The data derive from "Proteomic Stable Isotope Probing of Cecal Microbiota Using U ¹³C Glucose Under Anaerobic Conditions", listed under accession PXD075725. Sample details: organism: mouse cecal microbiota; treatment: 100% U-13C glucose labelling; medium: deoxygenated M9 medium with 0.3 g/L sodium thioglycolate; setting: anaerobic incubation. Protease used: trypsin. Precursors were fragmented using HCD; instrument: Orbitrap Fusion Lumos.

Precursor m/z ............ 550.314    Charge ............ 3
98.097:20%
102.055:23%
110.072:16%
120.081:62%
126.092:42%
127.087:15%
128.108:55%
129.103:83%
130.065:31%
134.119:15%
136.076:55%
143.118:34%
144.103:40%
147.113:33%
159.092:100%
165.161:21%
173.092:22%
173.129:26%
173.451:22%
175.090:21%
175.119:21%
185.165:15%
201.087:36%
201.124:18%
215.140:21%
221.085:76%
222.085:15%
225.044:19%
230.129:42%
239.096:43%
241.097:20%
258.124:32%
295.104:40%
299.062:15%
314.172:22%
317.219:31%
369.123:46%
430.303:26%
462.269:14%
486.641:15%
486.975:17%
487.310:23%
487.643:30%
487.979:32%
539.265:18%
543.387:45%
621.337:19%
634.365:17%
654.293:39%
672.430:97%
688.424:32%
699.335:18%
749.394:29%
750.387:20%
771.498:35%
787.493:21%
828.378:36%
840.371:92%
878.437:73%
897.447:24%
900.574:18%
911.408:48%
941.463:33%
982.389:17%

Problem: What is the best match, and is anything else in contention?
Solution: GVLHLNDEVEILGIK
Confidence: 99%

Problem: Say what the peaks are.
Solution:
- y1, 147.113
- y3, 317.219
- y4, 430.303
- y5, 543.387
- y6, 672.430
- y7, 771.498
- b6, 634.365
- b7, 749.394
- b8, 878.437
- a2, 129.103
- imm. E, 102.055
- imm. H, 110.072

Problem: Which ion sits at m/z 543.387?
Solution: The peak at m/z 543.387 is assigned to y5, which represents the last 5 residues (ILGIK), charge 1+.